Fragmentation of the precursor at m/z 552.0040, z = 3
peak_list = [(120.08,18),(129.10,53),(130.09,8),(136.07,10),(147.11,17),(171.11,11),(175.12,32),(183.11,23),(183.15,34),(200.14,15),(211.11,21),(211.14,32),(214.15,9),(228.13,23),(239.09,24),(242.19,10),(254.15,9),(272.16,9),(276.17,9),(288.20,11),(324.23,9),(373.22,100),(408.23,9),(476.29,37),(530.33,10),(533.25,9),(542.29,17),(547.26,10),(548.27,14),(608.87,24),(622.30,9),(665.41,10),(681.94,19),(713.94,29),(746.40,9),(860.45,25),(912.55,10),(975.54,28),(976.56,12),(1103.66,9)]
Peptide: none found

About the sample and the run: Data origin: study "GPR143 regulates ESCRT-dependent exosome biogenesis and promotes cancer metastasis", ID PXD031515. Derived from Homo sapiens. The measurements were made on Q Exactive.